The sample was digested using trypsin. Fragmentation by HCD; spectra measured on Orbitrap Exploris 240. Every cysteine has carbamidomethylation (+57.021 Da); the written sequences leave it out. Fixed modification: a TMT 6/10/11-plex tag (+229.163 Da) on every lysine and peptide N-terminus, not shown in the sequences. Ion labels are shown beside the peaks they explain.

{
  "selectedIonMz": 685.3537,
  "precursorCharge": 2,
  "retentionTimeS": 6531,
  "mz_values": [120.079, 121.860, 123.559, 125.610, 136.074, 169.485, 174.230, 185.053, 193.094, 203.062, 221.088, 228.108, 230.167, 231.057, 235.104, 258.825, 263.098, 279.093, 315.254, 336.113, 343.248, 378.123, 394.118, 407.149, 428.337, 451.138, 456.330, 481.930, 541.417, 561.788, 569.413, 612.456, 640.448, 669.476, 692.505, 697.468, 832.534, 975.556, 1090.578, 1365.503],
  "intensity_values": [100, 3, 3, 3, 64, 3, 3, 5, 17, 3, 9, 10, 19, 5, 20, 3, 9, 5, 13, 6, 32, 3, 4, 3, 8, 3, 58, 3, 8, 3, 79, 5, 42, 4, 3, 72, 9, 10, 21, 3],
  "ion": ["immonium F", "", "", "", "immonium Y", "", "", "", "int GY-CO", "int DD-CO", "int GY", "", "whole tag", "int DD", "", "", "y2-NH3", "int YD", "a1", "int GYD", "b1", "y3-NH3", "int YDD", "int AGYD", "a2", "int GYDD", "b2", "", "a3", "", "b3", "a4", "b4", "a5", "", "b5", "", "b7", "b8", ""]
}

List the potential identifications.
LLLAGYDDFN (prob. 99%)

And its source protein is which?
Guanine nucleotide-binding protein G(I)/G(S)/G(T) subunit beta-2 (Gnb2, P62880), residues 284 to 293 (shared; other genes: 2).